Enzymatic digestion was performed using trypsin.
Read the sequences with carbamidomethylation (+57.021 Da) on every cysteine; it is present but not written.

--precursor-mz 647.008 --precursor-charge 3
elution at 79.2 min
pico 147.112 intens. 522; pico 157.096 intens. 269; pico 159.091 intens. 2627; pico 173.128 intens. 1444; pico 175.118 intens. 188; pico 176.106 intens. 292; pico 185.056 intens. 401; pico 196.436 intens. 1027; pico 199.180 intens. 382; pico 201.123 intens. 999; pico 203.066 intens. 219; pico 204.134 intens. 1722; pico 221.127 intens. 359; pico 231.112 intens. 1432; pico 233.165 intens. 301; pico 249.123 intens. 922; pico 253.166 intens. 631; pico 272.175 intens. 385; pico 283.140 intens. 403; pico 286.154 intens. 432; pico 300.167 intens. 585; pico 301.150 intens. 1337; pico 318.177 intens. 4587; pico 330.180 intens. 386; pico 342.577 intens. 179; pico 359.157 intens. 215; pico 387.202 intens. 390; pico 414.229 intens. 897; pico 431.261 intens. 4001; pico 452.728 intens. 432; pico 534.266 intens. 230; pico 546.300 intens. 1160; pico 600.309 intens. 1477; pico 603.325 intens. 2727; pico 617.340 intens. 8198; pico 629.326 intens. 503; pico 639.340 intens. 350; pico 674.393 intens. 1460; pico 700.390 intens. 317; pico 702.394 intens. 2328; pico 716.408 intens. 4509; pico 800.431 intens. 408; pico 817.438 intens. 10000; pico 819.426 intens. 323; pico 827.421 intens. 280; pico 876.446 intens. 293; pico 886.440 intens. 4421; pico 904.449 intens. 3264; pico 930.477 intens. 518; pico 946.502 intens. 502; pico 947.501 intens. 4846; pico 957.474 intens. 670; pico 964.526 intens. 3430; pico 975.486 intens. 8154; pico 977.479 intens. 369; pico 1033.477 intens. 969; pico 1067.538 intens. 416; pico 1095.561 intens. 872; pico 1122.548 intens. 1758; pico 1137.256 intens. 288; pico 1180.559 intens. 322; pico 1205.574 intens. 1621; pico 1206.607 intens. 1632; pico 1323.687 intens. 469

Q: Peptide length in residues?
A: Peptide length = 17 residues.

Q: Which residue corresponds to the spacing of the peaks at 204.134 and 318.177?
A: The spacing of 114.043 matches asparagine (N), whose residue mass is 114.043.

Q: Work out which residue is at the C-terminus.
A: Lysine [K].

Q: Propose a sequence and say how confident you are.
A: LRFEGVDSAFTVWLNGK
Probability correct: 99%

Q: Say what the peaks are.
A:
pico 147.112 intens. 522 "y1"; pico 157.096 intens. 269 "GV internal"; pico 159.091 intens. 2627 "immonium W"; pico 173.128 intens. 1444 "TV-CO internal"; pico 175.118 intens. 188 "?"; pico 176.106 intens. 292 "?"; pico 185.056 intens. 401 "DS-H2O internal"; pico 196.436 intens. 1027 "?"; pico 199.180 intens. 382 "?"; pico 201.123 intens. 999 "TV internal"; pico 203.066 intens. 219 "DS internal"; pico 204.134 intens. 1722 "y2"; pico 221.127 intens. 359 "FT-CO internal"; pico 231.112 intens. 1432 "FT-H2O internal"; pico 233.165 intens. 301 "?"; pico 249.123 intens. 922 "FT internal"; pico 253.166 intens. 631 "b2-NH3"; pico 272.175 intens. 385 "?"; pico 283.140 intens. 403 "?"; pico 286.154 intens. 432 "VW internal"; pico 300.167 intens. 585 "y3-H2O"; pico 301.150 intens. 1337 "y3-NH3"; pico 318.177 intens. 4587 "y3"; pico 330.180 intens. 386 "?"; pico 342.577 intens. 179 "?"; pico 359.157 intens. 215 "GVDS internal"; pico 387.202 intens. 390 "TVW internal"; pico 414.229 intens. 897 "y4-NH3"; pico 431.261 intens. 4001 "y4"; pico 452.728 intens. 432 "b8^2+"; pico 534.266 intens. 230 "FTVW internal"; pico 546.300 intens. 1160 "b4"; pico 600.309 intens. 1477 "y5-NH3"; pico 603.325 intens. 2727 "b5"; pico 617.340 intens. 8198 "y5"; pico 629.326 intens. 503 "?"; pico 639.340 intens. 350 "?"; pico 674.393 intens. 1460 "a6"; pico 700.390 intens. 317 "?"; pico 702.394 intens. 2328 "b6"; pico 716.408 intens. 4509 "y6"; pico 800.431 intens. 408 "y7-NH3"; pico 817.438 intens. 10000 "?"; pico 819.426 intens. 323 "?"; pico 827.421 intens. 280 "?"; pico 876.446 intens. 293 "?"; pico 886.440 intens. 4421 "b8-H2O"; pico 904.449 intens. 3264 "b8"; pico 930.477 intens. 518 "?"; pico 946.502 intens. 502 "y8-H2O"; pico 947.501 intens. 4846 "y8-NH3"; pico 957.474 intens. 670 "b9-H2O"; pico 964.526 intens. 3430 "y8"; pico 975.486 intens. 8154 "b9"; pico 977.479 intens. 369 "?"; pico 1033.477 intens. 969 "?"; pico 1067.538 intens. 416 "?"; pico 1095.561 intens. 872 "?"; pico 1122.548 intens. 1758 "b10"; pico 1137.256 intens. 288 "?"; pico 1180.559 intens. 322 "?"; pico 1205.574 intens. 1621 "?"; pico 1206.607 intens. 1632 "?"; pico 1323.687 intens. 469 "?"

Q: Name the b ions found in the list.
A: b4, b5, b6, b8, b9 and b10.